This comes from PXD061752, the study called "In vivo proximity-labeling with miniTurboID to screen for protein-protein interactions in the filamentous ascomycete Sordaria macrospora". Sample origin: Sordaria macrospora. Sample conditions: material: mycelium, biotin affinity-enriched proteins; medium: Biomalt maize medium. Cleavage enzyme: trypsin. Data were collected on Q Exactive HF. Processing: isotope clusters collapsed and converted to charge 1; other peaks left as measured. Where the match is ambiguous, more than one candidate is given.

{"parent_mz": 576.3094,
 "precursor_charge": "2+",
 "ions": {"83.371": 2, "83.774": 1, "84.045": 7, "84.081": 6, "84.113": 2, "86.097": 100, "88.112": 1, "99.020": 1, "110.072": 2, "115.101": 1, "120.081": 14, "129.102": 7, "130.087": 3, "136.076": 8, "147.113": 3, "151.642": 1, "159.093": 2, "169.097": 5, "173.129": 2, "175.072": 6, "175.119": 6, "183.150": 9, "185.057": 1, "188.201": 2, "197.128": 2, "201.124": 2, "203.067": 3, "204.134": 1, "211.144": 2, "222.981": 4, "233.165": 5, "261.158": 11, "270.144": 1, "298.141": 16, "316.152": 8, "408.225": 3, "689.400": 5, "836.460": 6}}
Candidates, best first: {"DSIFIPAFGGK": 0.99}
Modifications: none
Formula: C55H82N12O15
Monoisotopic mass: 1150.6023 Da
Intensity explained: 81%
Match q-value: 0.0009
Species: Sordaria macrospora
Ions assigned:
147.113 → y(1)+ +K
204.134 → y(2)+ +G
261.158 → y(3)+ +G
408.225 → y(4)+ +F
689.400 → y(7)+ +IPA
836.460 → y(8)+ +F
203.067 → b(2)+ +DS
316.152 → b(3)+ +I
129.102 → y(1)-H2O+
130.087 → y(1)-NH3+
185.057 → b(2)-H2O+
298.141 → b(3)-H2O+
175.072 → a(2)+
169.097 → PA internal
173.129 → SI-CO internal
183.150 → IP-CO internal
201.124 → SI internal
211.144 → IP internal
84.081 → imm K-NH3
86.097 → imm L/I
120.081 → imm F